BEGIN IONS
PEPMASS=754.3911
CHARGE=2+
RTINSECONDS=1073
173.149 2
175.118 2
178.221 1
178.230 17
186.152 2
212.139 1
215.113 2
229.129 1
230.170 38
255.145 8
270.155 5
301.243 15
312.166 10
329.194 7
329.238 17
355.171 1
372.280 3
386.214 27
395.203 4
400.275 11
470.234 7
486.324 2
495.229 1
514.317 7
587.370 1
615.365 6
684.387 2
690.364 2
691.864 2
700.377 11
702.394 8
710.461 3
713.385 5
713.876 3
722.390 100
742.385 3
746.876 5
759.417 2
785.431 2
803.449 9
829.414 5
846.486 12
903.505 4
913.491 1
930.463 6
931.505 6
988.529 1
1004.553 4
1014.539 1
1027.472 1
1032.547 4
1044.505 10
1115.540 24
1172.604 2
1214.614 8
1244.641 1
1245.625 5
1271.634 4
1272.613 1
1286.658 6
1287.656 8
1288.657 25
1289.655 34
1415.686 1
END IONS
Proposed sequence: (tmt)-VANTSTQTM(ox)GPR, near certain, 99%
Molecular formula: C58[13C]4H107N18[15N]O22S | Theoretical neutral mass: 1506.7663 Da | Precursor mass error: +0.9 ppm | Bonds covered: 10 of 11 | Protein: Polyadenylate-binding protein 1 (Pabpc1, Q9EPH8) | Species: Rattus norvegicus | Stretches of unproven order: G10-P11
Identified fragments: 175.12 = y1, 230.17 = intact tag, 255.15 = y2-NH3, 301.24 = a1, 312.17 = y3-NH3, 329.19 = y3, 329.24 = b1, 372.28 = a2, 400.28 = b2, 486.32 = a3, 514.32 = b3, 587.37 = a4, 615.37 = b4, 684.39 = b5-H2O, 702.39 = b5, 722.39 = p-CH4SO^2, 742.39 = y7-CH4SO, 785.43 = b6-H2O, 803.45 = b6, 829.41 = y8-CH4SO, 903.51 = a7, 913.49 = b7-H2O, 930.46 = y9-CH4SO, 931.51 = b7, 1004.55 = a8, 1014.54 = b8-H2O, 1032.55 = b8, 1044.51 = y10-CH4SO, 1115.54 = y11-CH4SO, 1172.60 = b10-CH4SO

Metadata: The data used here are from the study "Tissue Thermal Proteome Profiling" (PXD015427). Organism of origin: Rattus norvegicus. Peptides were produced with trypsin as the protease. Instrument used: Q Exactive. Fragmentation used: HCD.